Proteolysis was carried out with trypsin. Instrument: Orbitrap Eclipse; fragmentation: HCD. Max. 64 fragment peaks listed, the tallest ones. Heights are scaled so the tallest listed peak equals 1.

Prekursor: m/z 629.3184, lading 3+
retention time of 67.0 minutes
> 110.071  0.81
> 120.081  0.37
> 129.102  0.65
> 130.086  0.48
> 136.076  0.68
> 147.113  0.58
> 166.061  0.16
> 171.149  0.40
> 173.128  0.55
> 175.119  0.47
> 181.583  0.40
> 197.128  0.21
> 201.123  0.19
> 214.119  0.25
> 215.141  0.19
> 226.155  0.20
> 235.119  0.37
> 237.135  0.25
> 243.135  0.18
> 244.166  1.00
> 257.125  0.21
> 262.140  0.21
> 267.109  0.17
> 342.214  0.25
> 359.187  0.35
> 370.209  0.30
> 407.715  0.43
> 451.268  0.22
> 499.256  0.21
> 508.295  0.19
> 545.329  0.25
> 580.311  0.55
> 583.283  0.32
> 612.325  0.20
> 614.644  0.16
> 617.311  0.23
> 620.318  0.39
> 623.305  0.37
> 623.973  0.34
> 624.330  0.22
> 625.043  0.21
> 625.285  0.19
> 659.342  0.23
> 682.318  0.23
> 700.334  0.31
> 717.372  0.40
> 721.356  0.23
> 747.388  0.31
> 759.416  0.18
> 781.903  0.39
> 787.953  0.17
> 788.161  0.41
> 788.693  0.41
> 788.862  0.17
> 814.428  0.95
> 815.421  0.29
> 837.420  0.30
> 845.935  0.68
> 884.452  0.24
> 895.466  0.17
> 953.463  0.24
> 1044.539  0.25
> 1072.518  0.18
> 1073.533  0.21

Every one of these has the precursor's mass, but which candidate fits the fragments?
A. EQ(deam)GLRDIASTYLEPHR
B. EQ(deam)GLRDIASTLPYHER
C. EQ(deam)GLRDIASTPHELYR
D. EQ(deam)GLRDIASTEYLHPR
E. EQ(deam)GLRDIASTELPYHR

C, EQ(deam)GLRDIASTPHELYR.

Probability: 0.95
Peak labels: 110.071 = imm. H | 136.076 = imm. Y | 175.119 = y1 | 359.187 = y5++ | 407.715 = y6++ | 451.268 = y3 | 580.311 = y4 | 623.305 = prec-H2O+++ | 682.318 = b6-H2O | 700.334 = b6 | 717.372 = y5 | 814.428 = y6 | 884.452 = b8 | 953.463 = b9-H2O | 1044.539 = a10 | 1072.518 = b10 | 1073.533 = y9